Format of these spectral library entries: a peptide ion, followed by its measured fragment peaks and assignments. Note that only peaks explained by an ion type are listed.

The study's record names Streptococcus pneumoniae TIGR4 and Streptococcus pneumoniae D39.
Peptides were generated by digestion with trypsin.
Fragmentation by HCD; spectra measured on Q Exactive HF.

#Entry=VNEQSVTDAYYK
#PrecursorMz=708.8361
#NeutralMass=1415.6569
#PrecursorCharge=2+
idx	m/z (Th)	Relative intensity	label
1	129.102	0.26	y1-H2O
2	136.077	0.28	imm Y
3	147.113	0.51	y1
4	197.092	0.65	b2-NH3
5	214.119	0.96	b2
6	216.099	0.28	internal QS
7	244.091	0.50	internal NE
8	288.122	0.33	internal TDA
9	310.176	0.78	y2
10	325.152	0.29	b3-H2O
11	327.131	0.29	internal YY
12	343.163	0.45	b3
13	372.150	0.26	internal NEQ
14	473.240	0.54	y3
15	544.271	0.58	y4
16	859.421	0.70	y7
17	946.441	1.00	y8
How sure: 99%

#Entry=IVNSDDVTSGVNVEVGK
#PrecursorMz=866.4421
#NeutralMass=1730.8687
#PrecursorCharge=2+
idx	m/z (Th)	Relative intensity	label
1	129.103	0.34	y1-H2O
2	185.165	1.00	a2
3	186.123	0.22	y2-H2O
4	187.109	0.17	y2-NH3
5	202.082	0.41	internal NS
6	204.134	0.68	y2
7	213.159	0.66	b2
8	214.119	0.42	internal VN
9	303.201	0.58	y3
10	318.094	0.21	internal SDD
11	327.198	0.24	b3
12	414.230	0.36	b4
13	432.131	0.37	internal NSDD
14	432.245	0.44	y4
15	645.362	0.70	y6
16	801.435	0.32	y8
17	888.479	0.54	y9
18	989.512	0.90	y10
19	1088.584	0.32	y11
20	1203.608	0.23	y12
How sure: 99%

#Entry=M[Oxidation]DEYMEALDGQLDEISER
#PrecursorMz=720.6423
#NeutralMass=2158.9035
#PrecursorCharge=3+
idx	m/z (Th)	Relative intensity	label
1	157.133	0.06	internal AL-CO
2	158.092	0.05	y1-NH3
3	173.055	0.07	internal DG
4	175.120	0.28	y1
5	185.128	0.05	internal AL
6	186.087	0.12	internal GQ
7	199.071	0.08	b2-CH4SO
8	201.124	0.05	internal IS
9	217.081	0.06	internal SE
10	229.118	0.18	internal LD
11	245.076	0.12	internal DE
12	263.069	0.27	b2
13	304.160	0.09	y2
14	328.115	0.05	b3-CH4SO
15	332.130	0.08	internal MEA
16	358.161	0.09	internal LDE
17	374.170	0.09	y3-NH3
18	391.194	0.42	y3
19	392.108	0.39	b3
20	486.245	0.07	y8-H2O²⁺
21	504.278	0.38	y4
22	527.184	0.08	a4
23	555.171	0.23	b4
24	615.307	0.09	y5-H2O
25	633.323	0.56	y5
26	686.217	0.09	b5
27	730.331	0.07	y6-H2O
28	748.346	1.00	y6
29	815.261	0.13	b6
30	861.431	0.60	y7
31	868.292	0.06	b7-H2O
32	886.302	0.16	b7
33	972.452	0.10	y8-NH3
34	989.487	0.07	y8
35	1046.509	0.32	y9
36	1144.514	0.08	y10-NH3
37	1161.539	0.29	y10
How sure: 99%